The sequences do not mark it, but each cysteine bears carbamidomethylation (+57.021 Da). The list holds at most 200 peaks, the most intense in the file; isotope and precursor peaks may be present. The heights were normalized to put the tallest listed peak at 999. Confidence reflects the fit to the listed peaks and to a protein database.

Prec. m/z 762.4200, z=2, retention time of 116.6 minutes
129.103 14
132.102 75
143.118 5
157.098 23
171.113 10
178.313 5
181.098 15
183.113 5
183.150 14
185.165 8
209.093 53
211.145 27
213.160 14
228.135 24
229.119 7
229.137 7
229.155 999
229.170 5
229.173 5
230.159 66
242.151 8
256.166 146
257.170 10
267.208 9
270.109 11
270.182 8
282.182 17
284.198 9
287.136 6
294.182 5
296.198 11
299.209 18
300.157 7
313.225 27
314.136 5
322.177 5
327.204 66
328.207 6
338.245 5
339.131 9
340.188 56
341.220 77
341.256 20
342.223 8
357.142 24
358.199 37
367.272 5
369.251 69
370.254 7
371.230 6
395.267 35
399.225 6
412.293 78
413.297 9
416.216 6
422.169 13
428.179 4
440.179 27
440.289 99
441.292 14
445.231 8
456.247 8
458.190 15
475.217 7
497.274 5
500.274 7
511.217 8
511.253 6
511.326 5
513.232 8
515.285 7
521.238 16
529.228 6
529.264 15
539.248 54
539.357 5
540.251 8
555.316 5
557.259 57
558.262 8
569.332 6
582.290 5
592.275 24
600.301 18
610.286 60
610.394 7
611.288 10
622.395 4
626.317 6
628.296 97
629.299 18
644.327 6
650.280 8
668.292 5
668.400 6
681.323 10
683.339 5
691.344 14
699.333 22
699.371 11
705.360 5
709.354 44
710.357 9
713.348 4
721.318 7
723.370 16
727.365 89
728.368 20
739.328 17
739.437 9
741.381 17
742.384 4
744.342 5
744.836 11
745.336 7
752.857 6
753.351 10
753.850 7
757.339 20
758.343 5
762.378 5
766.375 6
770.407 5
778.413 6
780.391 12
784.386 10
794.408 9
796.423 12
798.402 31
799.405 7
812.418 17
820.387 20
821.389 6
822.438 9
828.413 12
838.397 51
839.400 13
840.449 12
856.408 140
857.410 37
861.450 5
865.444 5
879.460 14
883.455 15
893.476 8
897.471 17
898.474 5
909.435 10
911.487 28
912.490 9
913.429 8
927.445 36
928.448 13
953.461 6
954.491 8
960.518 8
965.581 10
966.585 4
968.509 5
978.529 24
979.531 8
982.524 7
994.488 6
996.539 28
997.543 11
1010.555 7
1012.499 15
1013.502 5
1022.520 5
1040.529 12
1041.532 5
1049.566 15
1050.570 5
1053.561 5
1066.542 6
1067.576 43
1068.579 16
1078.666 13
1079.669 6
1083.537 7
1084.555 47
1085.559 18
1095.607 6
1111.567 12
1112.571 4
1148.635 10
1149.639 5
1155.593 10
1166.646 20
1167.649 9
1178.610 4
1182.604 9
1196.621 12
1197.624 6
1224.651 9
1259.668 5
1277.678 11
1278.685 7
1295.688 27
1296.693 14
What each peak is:
129.103 → a2
132.102 → y1
143.118 → internal VA-CO
157.098 → b2
171.113 → internal VA
185.165 → internal VL-CO
211.145 → y2-H2O
213.160 → internal VL
229.119 → internal VE
229.155 → y2
230.159 → y2 M+1
256.166 → b3
257.170 → b3 M+1
270.109 → internal PDG
270.182 → internal VAV
282.182 → internal LAP
284.198 → internal VLA
300.157 → internal AVE
340.188 → y3-H2O
341.256 → a4
357.142 → internal PDGS
358.199 → y3
369.251 → b4
370.254 → b4 M+1
371.230 → internal TVAV
399.225 → internal VAVE
412.293 → a5
413.297 → a5 M+1
440.289 → b5
441.292 → b5 M+1
458.190 → internal PDGST
557.259 → internal PDGSTV
558.262 → internal PDGSTV M+1
778.413 → b9-H2O
796.423 → b9
879.460 → b10-H2O
897.471 → b10
898.474 → b10 M+1
978.529 → b11-H2O
979.531 → b11-H2O M+1
996.539 → b11
997.543 → b11 M+1
1049.566 → b12-H2O
1050.570 → b12-H2O M+1
1066.542 → y11-H2O
1067.576 → b12
1068.579 → b12 M+1
1084.555 → y11
1085.559 → y11 M+1
1148.635 → b13-H2O
1149.639 → b13-H2O M+1
1155.593 → y12
1166.646 → b13
1167.649 → b13 M+1
1277.678 → b14-H2O
1278.685 → b14-H2O M+1
1295.688 → b14
1296.693 → b14 M+1
Sequence: GVVLAPDGSTVAVEPL (confidence 99%)
Modifications: none | Monoisotopic mass: 1522.8243 Da | Explained intensity: 53% | Taxon: Homo sapiens | Order not shown by the fragments: G1-V2, P6-S9

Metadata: Biological source: Homo sapiens. Recorded for this sample: method: Orbitrap Fusion Lumos, chymotrypsin digest, EThcD. The digesting enzyme was chymotrypsin. The method of fragmentation was HCD.